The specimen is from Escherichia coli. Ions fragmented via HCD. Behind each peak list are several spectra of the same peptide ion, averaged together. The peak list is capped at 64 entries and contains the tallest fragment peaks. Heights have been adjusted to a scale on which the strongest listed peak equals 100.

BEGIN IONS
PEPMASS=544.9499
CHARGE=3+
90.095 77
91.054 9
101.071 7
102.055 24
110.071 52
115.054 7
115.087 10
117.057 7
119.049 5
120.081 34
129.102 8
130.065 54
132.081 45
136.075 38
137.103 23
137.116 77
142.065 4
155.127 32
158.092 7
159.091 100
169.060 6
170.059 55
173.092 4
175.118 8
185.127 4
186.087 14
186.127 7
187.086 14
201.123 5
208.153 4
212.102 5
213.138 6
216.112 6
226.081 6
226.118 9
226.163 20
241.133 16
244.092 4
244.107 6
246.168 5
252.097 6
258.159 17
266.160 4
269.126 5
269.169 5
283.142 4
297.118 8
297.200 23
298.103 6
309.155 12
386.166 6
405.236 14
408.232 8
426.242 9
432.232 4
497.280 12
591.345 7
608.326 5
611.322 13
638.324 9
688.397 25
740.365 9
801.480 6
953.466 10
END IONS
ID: WVK[Label:13C(6)15N(2)]VEGWENAEAAK[Label:13C(6)15N(2)] - firm, 99%
PTMs: a heavy SILAC label on K3 and a heavy SILAC label on K14
Calculated monoisotopic mass: 1631.8279 Da
Source protein: Inorganic pyrophosphatase (ppa, P0A7A9)
Protein's organism: Escherichia coli
Order taken from the database: W1-W7
What each peak is: E immonium at 102.06, y1-H2O at 137.12, y1 at 155.13, W immonium at 159.09, y2-H2O at 208.15, y2 at 226.16, a2 at 258.16, y3 at 297.20, internal-NAEA at 386.17, b3-NH3 at 405.24, y4-H2O at 408.23, y4 at 426.24, y5 at 497.28, y6 at 611.32, y7 at 740.37